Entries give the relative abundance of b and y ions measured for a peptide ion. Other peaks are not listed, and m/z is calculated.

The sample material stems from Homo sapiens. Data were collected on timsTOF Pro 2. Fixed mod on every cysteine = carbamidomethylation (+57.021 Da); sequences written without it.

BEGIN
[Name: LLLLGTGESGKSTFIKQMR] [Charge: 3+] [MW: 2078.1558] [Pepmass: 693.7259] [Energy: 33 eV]
227.175/51 <b2>;
340.259/45 <b3>;
453.344/48 <b4>;
813.917/68 <y15 2+>;
870.459/80 <y16 2+>;
927.001/100 <y17 2+>;
941.530/27 <b10>;
983.543/37 <y18 2+>
END

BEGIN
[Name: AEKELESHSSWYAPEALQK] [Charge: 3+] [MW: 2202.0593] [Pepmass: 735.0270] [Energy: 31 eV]
458.225/40 <b4>;
506.241/56 <b9 2+>;
549.757/93 <b10 2+>;
588.335/42 <y5>;
642.796/100 <b11 2+>;
685.388/48 <y6>;
700.351/48 <b6>;
724.328/30 <b12 2+>;
752.365/58 <y13 2+>;
756.425/34 <y7>;
759.847/56 <b13 2+>;
787.383/61 <b7>;
872.894/56 <b15 2+>;
873.428/70 <y15 2+>;
919.488/47 <y8>;
937.950/53 <y16 2+>;
1028.984/78 <b18 2+>;
1098.506/66 <b10>;
1105.568/12 <y9>;
1192.600/56 <y10>;
1279.632/7 <y11>;
1518.686/49 <b13>
END

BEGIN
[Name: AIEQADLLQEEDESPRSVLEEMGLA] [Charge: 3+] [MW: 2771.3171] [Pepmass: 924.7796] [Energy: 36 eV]
260.160/43 <y3>;
314.171/40 <b3>;
391.201/41 <y4>;
513.267/67 <b5>;
520.244/26 <y5>;
601.316/45 <y11 2+>;
628.294/34 <b6>;
649.286/42 <y6>;
741.378/47 <b7>;
762.370/39 <y7>;
854.462/29 <b8>;
956.450/28 <b17 2+>;
959.939/25 <y17 2+>;
982.520/11 <b9>;
1005.984/40 <b18 2+>;
1062.526/36 <b19 2+>;
1111.563/21 <b10>;
1127.048/24 <b20 2+>;
1166.055/35 <y21 2+>;
1191.569/64 <b21 2+>;
1201.625/28 <y11>;
1230.084/26 <y22 2+>;
1240.606/9 <b11>;
1257.089/24 <b22 2+>;
1285.600/100 <b23 2+>;
1342.142/39 <b24 2+>;
1355.633/19 <b12>;
1484.675/19 <b13>;
1571.707/19 <b14>
END

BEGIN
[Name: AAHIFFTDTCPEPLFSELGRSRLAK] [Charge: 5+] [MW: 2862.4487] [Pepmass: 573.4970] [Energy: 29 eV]
280.140/46 <b3>;
393.224/38 <b4>;
452.222/43 <b8 2+>;
502.745/43 <b9 2+>;
540.293/37 <b5>;
558.828/50 <y10 2+>;
574.367/26 <y5>;
631.287/55 <b11 2+>;
632.362/100 <y11 2+>;
687.361/25 <b6>;
688.904/38 <y12 2+>;
737.430/79 <y13 2+>;
788.409/18 <b7>;
801.952/37 <y14 2+>;
850.478/39 <y15 2+>;
903.436/33 <b8>;
930.493/27 <y16 2+>;
1004.484/14 <b9>
END

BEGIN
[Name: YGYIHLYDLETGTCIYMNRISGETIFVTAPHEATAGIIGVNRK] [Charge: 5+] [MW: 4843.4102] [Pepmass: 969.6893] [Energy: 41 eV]
343.719/57 <y6 2+>;
384.155/24 <b3>;
428.772/23 <y8 2+>;
513.240/49 <b8 2+>;
516.325/41 <y4>;
573.347/43 <y5>;
614.854/25 <y12 2+>;
634.298/36 <b5>;
634.303/69 <b10 2+>;
683.383/31 <y13 2+>;
684.827/47 <b11 2+>;
686.431/31 <y6>;
713.338/25 <b12 2+>;
731.910/100 <y14 2+>;
747.382/16 <b6>;
763.862/33 <b13 2+>;
767.428/30 <y15 2+>;
799.515/28 <y7>;
817.952/59 <y16 2+>;
856.536/25 <y8>;
867.487/46 <y17 2+>;
900.419/37 <b15 2+>;
910.446/35 <b7>;
941.021/68 <y18 2+>;
981.951/27 <b16 2+>;
997.563/21 <y19 2+>;
1025.473/23 <b8>;
1047.471/31 <b17 2+>;
1048.087/28 <y20 2+>;
1099.658/11 <y11>;
1138.557/15 <b9>;
1141.119/14 <y22 2+>;
1182.543/19 <b19 2+>;
1184.635/32 <y23 2+>;
1228.701/3 <y12>;
1239.085/24 <b20 2+>;
1267.599/20 <b10>;
1282.601/30 <b21 2+>;
1368.647/18 <b11>;
1375.633/28 <b23 2+>;
1425.668/9 <b12>;
1426.157/19 <b24 2+>;
1462.812/22 <y14>;
1482.699/8 <b25 2+>
END

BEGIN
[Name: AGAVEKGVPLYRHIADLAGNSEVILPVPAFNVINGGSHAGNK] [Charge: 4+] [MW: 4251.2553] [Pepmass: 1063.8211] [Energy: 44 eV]
477.741/17 <y10 2+>;
712.399/49 <b8>;
741.876/98 <y15 2+>;
839.937/100 <y17 2+>;
841.391/44 <y9>;
896.479/42 <y18 2+>;
954.475/68 <y10>;
1060.566/97 <b21 2+>;
1067.076/46 <y21 2+>;
1167.614/65 <y23 2+>;
1174.621/53 <b23 2+>;
1231.164/55 <b24 2+>;
1231.643/82 <y25 2+>;
1287.706/70 <b25 2+>;
1288.185/67 <y26 2+>;
1385.692/34 <y14>;
1562.880/6 <b15>;
1677.907/6 <b16>
END